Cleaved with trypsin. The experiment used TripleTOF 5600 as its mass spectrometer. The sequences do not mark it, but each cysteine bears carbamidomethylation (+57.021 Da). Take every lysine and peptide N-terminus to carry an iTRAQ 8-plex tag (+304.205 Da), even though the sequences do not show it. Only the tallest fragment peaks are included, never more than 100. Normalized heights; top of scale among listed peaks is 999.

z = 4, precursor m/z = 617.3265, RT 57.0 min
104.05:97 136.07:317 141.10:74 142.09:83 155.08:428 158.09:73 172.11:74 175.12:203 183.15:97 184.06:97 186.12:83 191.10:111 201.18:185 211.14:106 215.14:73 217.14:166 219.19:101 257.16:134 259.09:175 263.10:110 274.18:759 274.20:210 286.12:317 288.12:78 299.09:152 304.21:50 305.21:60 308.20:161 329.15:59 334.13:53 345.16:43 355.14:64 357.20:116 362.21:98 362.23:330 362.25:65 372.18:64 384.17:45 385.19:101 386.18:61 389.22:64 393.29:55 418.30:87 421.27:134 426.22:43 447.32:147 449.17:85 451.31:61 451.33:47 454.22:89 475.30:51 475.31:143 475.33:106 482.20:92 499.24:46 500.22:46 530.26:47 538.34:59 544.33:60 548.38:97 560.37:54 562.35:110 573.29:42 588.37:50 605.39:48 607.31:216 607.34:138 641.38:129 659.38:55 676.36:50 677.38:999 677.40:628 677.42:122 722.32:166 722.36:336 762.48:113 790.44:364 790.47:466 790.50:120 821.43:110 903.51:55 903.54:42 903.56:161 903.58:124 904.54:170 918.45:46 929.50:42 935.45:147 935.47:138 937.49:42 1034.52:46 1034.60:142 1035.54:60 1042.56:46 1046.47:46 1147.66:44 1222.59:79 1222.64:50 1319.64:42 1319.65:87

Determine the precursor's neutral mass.
2465.277 Da, obtained as 4 × (m/z − 1.00728).

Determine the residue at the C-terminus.
R = arginine.

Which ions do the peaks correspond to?
175.12: y1
274.18: y2
389.22: y3
607.31: y5
722.36: y6
935.45: y8
1034.52: y9
1222.59: y11
1319.64: y12
362.23: b1
475.31: b2
562.35: b3
677.38: b4
790.47: b5
903.54: b6
1034.60: b7
1147.66: b8
257.16: y2-17
372.18: y3-17
544.33: b3-18
447.32: a2
286.12: internal PGM
329.15: internal NVD
385.19: internal PGMV
104.05: imm. M
305.21: tag ion

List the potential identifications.
GISDIIMIPGMVNVDFADVR
Probability correct: 99%

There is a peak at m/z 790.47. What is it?
The peak at m/z 790.47 belongs to b5, i.e. the first 5 residues (GISDI), charge 1+.

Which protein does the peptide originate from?
Uncharacterized protein (Ahy_A02g005616, A0A445E7R6), residues 313 to 332 (other genes whose proteins hold it: 1).